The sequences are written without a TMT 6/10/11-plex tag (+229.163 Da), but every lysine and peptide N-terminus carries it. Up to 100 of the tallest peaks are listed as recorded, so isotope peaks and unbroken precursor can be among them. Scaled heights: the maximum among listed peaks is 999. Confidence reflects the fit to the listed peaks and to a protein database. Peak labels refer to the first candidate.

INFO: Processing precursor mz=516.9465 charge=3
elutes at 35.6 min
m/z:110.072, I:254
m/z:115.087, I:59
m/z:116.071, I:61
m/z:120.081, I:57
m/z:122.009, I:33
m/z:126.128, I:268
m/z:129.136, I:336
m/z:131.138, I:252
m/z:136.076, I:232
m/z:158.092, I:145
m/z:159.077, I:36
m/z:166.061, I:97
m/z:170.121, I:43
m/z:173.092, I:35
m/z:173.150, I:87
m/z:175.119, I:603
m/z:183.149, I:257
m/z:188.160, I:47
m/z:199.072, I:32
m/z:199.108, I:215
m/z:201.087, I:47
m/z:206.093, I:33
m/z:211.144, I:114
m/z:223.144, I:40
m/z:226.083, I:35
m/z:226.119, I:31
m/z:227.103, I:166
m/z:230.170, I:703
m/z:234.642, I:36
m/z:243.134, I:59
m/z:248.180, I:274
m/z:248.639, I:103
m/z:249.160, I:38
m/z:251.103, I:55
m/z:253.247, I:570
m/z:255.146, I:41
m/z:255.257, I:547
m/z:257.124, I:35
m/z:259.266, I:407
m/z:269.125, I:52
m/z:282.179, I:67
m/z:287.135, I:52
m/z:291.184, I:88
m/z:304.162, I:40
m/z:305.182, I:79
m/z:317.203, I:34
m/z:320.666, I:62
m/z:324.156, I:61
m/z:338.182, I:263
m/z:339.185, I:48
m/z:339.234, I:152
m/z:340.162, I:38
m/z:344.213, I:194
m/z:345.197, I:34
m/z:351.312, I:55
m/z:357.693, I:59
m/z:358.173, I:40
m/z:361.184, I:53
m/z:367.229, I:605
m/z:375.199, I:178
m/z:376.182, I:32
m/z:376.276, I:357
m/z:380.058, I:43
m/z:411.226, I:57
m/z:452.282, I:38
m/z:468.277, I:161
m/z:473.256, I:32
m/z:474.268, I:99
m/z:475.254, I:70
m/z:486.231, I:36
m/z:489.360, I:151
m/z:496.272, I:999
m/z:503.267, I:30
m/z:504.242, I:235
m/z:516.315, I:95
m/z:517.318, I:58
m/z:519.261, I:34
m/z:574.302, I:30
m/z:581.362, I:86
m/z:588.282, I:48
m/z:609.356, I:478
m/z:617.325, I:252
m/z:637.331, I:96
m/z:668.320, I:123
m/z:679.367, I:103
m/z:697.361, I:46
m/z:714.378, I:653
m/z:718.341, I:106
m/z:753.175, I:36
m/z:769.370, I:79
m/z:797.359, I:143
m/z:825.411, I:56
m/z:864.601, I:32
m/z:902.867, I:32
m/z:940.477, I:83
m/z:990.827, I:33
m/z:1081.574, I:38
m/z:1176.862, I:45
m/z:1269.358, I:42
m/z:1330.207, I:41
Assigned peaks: 175.119: y1; 304.162: y2; 375.199: y3; 504.242: y4; 617.325: y5; 714.378: y6; 357.693: y6^2; 940.477: y8; 367.229: b1; 496.272: b2; 248.639: b2^2; 609.356: b3; 305.182: b3^2; 158.092: y1-NH3; 287.135: y2-NH3; 358.173: y3-NH3; 486.231: y4-H2O; 825.411: y7-H2O; 339.234: a1; 468.277: a2; 581.362: a3; 173.092: internal EA-CO; 183.149: internal LP-CO; 199.108: internal PE-CO; 201.087: internal EA; 211.144: internal LP; 227.103: internal PE; 243.134: internal EL; 324.156: internal PEP; 411.226: internal PIEA; 110.072: imm H; 230.170: tag ion; 126.128: reporter ion; 129.136: reporter ion; 131.138: reporter ion
Possible identities:
1. HELPEPIEAER (0.99)
Theoretical neutral mass: 1547.8147 Da; Intensity explained: 57%; Bond coverage: 9 of 10; Protein match: 4-alpha-glucanotransferase (KIW84_052095, A0A9D5ABI3); Organism: Pisum sativum; Observed mass: 1547.818 Da; Residues the ladder does not order: P4-E5

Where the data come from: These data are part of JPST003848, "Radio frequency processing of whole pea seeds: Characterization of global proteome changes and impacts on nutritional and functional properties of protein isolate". The material is from Lathyrus oleraceus subsp. oleraceus. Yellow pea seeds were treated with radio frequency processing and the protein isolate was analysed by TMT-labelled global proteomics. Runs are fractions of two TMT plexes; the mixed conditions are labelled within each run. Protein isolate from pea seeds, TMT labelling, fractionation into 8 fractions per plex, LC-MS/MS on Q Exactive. Sample conditions: material: seed protein isolate. The enzyme used for digestion was trypsin. MS instrument: Q Exactive.